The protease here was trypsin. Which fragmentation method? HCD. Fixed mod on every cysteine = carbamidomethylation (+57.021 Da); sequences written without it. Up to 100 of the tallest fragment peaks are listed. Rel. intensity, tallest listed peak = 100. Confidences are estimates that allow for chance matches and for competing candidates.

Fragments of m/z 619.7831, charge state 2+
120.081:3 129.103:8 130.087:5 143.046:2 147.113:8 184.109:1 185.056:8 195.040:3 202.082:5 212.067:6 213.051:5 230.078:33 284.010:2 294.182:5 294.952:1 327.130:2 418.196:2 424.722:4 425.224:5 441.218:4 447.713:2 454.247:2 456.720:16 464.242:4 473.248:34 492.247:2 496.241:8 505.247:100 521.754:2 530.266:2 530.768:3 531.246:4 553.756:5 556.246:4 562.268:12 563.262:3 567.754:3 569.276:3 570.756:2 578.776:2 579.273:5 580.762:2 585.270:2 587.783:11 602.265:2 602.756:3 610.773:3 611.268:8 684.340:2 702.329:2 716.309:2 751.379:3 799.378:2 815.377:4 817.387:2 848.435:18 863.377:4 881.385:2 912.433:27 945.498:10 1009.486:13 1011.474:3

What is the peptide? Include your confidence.
DNPPMKDM(ox)FK
Reliability: confident

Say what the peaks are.
120.081 immonium F
129.103 y1-H2O
130.087 y1-NH3
147.113 y1
202.082 a2
212.067 b2-H2O
213.051 b2-NH3
230.078 b2
294.182 y2
327.130 b3
424.722 y7-CH4SO++
441.218 y3
447.713 y7-H2O++
454.247 int(PPMK)
456.720 y7++
473.248 y8-CH4SO++
492.247 y4-CH4SO
496.241 y8-H2O++
505.247 y8++
530.266 y9-CH4SO++
530.768 y9-CH4SO++ isotope
553.756 y9-NH3++
556.246 y4
562.268 y9++
569.276 int(PPMKD)
587.783 parent-CH4SO++
610.773 parent-H2O++
611.268 parent-NH3++
684.340 y5
716.309 int(PPMKDM(ox))
751.379 y6-CH4SO
815.377 y6
848.435 y7-CH4SO
881.385 b8-CH4SO
912.433 y7
1009.486 y8

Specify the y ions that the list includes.
y1, y2, y3, y4, y5, y6, y7, y8 and y9.

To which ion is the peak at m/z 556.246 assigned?
At m/z 556.246: y4, corresponding to the last 4 residues (DMFK), charge 1+.

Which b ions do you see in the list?
b2 and b3.

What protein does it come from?
Exocyst complex component 8 (EXOC8, Q8IYI6), residues 243 to 252.